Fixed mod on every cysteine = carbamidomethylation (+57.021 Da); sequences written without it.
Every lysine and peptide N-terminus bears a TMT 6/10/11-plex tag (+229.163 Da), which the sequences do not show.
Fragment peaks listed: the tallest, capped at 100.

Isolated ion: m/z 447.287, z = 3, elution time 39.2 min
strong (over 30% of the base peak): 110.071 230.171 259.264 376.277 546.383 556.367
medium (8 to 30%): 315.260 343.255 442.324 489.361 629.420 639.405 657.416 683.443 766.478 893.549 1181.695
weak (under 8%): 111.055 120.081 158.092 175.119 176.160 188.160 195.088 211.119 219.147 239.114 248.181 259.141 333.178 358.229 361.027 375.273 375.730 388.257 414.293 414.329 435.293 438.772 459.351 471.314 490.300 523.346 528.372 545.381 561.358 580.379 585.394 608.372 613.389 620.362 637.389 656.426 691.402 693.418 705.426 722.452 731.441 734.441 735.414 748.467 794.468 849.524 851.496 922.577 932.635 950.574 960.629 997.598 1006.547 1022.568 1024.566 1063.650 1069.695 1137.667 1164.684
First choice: IVNTHGIK - firm
Explained intensity: 63%; Bonds covered: 7 of 7; Taxon: Bacillus subtilis; Residues the ladder does not order: none
Peak identities: 376.277: y1 +K; 489.361: y2 +I; 546.383: y3 +G; 683.443: y4 +H; 997.598: y7 +VNT; 343.255: b1 +I; 442.324: b2 +V; 556.367: b3 +N; 657.416: b4 +T; 794.468: b5 +H; 851.496: b6 +G; 766.478: y5-H2O; 490.300: y7-H2O++; 639.405: b4-H2O; 315.260: a1; 414.329: a2; 528.372: a3; 629.420: a4; 195.088: internal-HG; 211.119: internal-TH-CO; 239.114: internal-TH; 110.071: immonium H; 230.171: tag ion
Probable co-eluting peptide: AGIHPNFK, charge 3, m/z 447.94; its peaks: 358.229: b2; 471.314: b3; 523.346: y2; 608.372: b4; 637.389: y3; 705.426: b5; 734.441: y4

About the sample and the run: Sample organism: Bacillus subtilis PY79. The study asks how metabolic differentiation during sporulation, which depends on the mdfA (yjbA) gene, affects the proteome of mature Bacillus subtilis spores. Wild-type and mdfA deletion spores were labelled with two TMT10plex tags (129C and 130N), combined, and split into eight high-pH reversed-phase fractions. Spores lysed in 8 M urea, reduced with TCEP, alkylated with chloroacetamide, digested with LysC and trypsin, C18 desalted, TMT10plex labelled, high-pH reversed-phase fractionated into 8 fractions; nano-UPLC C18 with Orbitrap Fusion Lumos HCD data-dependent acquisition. Protease used: trypsin.